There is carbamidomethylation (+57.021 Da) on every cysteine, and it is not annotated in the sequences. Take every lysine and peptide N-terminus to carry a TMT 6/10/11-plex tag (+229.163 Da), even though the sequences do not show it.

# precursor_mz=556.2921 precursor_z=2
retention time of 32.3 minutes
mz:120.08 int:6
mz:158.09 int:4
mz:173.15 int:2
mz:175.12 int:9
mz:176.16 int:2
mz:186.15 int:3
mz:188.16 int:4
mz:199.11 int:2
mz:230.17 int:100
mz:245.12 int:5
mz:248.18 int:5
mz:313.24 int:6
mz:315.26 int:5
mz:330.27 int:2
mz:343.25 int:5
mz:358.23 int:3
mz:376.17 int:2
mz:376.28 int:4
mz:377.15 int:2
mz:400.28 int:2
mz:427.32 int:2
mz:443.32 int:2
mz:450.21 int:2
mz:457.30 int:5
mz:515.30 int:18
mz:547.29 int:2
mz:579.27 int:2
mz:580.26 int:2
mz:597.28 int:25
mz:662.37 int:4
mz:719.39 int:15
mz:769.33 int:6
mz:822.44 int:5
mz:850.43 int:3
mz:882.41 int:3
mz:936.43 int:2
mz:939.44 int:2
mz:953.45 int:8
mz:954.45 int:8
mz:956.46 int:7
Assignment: IGDFGMSR
Estimated confidence: very high, 99%
Modifications: only the fixed ones
Chemical formula: C45[13C]4H79N12[15N]O14S
Monoisotopic mass: 1110.5695 Da
Precursor error: +0.2 ppm
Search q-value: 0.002
Observed mass: 1110.570 Da
Order taken from the database: none
Interpreted peaks: 120.08 [immonium F], 158.09 [y1-NH3], 175.12 [y1], 230.17 [intact tag], 245.12 [y2-NH3], 315.26 [a1], 343.25 [b1], 376.17 [y3-NH3], 377.15 [internal-GDFG], 400.28 [b2], 450.21 [y4], 515.30 [b3], 547.29 [p-H2O²⁺], 579.27 [y5-H2O], 580.26 [y5-NH3], 597.28 [y5], 662.37 [b4], 719.39 [b5], 769.33 [y7], 822.44 [a6], 850.43 [b6]

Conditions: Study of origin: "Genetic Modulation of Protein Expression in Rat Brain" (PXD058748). Sample origin: Rattus norvegicus. Conditions of this sample: material: whole brain. Proteins were subjected to digestion with trypsin. For these measurements the instrument was Orbitrap Fusion and fragmentation was done by HCD.